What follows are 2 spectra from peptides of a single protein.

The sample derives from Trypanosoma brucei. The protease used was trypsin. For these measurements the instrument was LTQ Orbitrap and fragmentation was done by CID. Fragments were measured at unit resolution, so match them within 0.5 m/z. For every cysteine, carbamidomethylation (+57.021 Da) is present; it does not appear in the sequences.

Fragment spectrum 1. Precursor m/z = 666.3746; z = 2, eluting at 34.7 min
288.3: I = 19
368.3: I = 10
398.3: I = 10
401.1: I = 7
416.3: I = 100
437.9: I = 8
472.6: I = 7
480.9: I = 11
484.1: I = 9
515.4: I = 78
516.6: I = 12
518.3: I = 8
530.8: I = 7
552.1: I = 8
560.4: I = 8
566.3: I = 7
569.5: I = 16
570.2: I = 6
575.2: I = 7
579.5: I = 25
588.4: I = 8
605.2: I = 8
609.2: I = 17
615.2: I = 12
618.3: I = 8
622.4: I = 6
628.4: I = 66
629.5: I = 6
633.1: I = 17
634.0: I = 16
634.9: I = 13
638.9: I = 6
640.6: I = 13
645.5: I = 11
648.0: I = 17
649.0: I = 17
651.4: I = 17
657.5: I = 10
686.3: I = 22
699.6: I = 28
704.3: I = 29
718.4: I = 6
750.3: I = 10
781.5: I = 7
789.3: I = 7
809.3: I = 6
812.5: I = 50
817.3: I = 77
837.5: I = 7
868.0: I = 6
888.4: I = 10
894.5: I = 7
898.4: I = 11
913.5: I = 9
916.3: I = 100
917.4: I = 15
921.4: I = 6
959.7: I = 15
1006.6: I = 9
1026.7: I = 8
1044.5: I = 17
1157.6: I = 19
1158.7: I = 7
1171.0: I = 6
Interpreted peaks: 288.3 is y2, 398.3 is y3-H2O, 416.3 is y3, 515.4 is y4, 516.6 is y4 iso1, 530.8 is y9²⁺, 588.4 is y10²⁺, 605.2 is a6, 615.2 is b6-H2O, 628.4 is y5, 629.5 is y5 iso1, 633.1 is b6, 657.5 is precursor-H2O²⁺, 686.3 is b7-H2O, 699.6 is y6, 704.3 is b7, 789.3 is a8, 812.5 is y7, 817.3 is b8, 898.4 is b9-H2O, 916.3 is b9, 917.4 is b9 iso1, 959.7 is y8, 1044.5 is b10, 1157.6 is b11
Putative IDs:
  GVDTM[+15.9949]LALVQLR [0.99]

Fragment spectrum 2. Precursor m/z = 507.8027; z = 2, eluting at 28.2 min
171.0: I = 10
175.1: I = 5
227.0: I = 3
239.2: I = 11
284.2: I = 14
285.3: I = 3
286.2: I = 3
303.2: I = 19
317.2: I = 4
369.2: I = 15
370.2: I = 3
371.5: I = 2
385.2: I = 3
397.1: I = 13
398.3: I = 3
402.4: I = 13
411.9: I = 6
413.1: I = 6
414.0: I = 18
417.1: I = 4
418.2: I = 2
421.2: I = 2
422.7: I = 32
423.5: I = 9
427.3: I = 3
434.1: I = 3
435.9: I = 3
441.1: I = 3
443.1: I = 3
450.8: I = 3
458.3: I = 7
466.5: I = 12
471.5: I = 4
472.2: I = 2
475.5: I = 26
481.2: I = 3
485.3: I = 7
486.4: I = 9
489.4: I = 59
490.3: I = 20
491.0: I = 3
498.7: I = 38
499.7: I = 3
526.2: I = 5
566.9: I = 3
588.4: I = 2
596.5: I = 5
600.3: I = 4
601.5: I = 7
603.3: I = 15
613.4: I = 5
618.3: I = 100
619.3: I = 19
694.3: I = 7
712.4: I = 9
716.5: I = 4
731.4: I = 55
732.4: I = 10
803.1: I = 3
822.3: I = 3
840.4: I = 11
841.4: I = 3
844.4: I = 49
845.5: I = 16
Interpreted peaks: 171.0 is b2, 175.1 is y1, 284.2 is b3, 286.2 is y2-NH3, 303.2 is y2, 385.2 is y3-NH3, 397.1 is b4, 398.3 is b4 iso1, 402.4 is y3, 414.0 is y7-H2O²⁺, 422.7 is y7²⁺, 489.4 is y4, 490.3 is y4 iso1, 498.7 is precursor-H2O²⁺, 526.2 is b5, 600.3 is y5-H2O, 613.4 is b6, 618.3 is y5, 619.3 is y5 iso1, 712.4 is b7, 731.4 is y6, 732.4 is y6 iso1, 840.4 is b8, 841.4 is b8 iso1, 844.4 is y7, 845.5 is y7 iso1
Putative IDs:
  VALLESVQR [0.99]

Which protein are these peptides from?
Uncharacterized protein (Tb08.29O4.300, Q57VN5).

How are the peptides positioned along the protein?
VALLESVQR (261-269), GVDTMLALVQLR (297-308).

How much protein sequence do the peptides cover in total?
Covered: 21 of 331 residues = 6%.